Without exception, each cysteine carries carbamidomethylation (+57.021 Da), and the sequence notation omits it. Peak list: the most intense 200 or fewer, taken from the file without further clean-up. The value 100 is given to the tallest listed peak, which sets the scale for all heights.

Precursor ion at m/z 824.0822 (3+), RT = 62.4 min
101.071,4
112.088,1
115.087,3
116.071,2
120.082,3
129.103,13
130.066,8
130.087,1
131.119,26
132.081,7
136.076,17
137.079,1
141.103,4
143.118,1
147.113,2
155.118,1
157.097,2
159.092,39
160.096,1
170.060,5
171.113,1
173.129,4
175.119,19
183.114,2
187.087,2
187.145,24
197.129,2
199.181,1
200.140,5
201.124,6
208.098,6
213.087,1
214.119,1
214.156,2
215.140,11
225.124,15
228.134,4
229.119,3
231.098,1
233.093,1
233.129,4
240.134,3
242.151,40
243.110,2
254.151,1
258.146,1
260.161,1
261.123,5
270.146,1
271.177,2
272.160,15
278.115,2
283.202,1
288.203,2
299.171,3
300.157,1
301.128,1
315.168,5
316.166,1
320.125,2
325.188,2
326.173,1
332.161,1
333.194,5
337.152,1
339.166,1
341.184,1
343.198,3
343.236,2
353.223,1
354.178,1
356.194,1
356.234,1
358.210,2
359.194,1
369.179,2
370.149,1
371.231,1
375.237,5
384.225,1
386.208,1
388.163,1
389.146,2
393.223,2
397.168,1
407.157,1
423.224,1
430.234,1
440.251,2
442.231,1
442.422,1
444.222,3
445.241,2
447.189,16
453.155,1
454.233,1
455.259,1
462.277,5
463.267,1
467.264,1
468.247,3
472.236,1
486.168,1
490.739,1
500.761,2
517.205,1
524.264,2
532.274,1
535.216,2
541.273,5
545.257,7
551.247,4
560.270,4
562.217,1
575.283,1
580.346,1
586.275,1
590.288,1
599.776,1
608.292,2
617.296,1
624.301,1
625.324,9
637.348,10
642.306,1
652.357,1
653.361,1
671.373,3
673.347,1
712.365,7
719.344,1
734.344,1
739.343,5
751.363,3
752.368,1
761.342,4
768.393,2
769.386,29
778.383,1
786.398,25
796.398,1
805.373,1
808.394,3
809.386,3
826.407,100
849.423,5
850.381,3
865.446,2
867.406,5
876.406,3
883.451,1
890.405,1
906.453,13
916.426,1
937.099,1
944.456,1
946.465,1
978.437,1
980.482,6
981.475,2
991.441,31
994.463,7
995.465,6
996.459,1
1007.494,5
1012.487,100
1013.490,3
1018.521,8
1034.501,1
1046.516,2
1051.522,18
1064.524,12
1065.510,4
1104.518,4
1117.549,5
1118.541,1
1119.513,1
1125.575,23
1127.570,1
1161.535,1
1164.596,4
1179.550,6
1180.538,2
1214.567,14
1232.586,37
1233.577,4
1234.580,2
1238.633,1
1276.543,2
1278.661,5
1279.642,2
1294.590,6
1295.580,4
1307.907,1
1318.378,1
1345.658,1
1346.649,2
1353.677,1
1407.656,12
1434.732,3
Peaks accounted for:
175.119: y1
288.203: y2
375.237: y3
712.365: y6
769.386: y7
826.407: y8
1012.487: y9
1125.575: y10
1353.677: y12
1064.524: y19(2+)
242.151: b2
343.198: b3
472.236: b4
671.373: b6
786.398: b7
883.451: b8
442.231: b8(2+)
1046.516: b9
1117.549: b10
1232.586: b11
1345.658: b12
271.177: y2-NH3
358.210: y3-NH3
445.241: y4-NH3
808.394: y8-H2O
809.386: y8-NH3
225.124: b2-NH3
325.188: b3-H2O
326.173: b3-NH3
454.233: b4-H2O
653.361: b6-H2O
768.393: b7-H2O
865.446: b8-H2O
1214.567: b11-H2O
214.156: a2
1018.521: a9
173.129: int. SI-CO
183.114: int. SI-H2O
200.140: int. KA
201.124: int. SI
213.087: int. DP
229.119: int. DL
231.098: int. TE
233.129: int. PY-CO
240.134: int. EK-H2O
258.146: int. EK
261.123: int. PY
300.157: int. ADL
301.128: int. WGG
315.168: int. KAD
332.161: int. PYA
341.184: int. TEK-H2O
359.194: int. TEK
388.163: int. WGGS
447.189: int. ADPY
560.270: int. PYADL
101.071: imm Q
112.088: imm R-NH3
136.076: imm Y
159.092: imm W
137.079: imm Y+i
160.096: imm W+i
1013.490: y9+i
Candidates:
1) LQTEKADPYADLLWGGSYSSIR (confidence 0.99)
Theoretical neutral mass: 2469.2176 Da
Explained intensity: 57%
Backbone bonds with an ion: 17 of 21
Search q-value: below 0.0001
Likely co-fragmented peptide: TLGVNIAIQNYEWK (2+), giving y1 147.113, b2 215.140, b3 272.160, y2 333.194, b4 371.231, y5 739.343, y6 867.406, y7 980.482, y8 1051.522, y12 1434.732

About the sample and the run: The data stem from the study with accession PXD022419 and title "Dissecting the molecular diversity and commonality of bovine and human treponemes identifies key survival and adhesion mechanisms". Recorded for this sample: material: cell pellet. The proteins had been digested by trypsin. The data come from Q Exactive.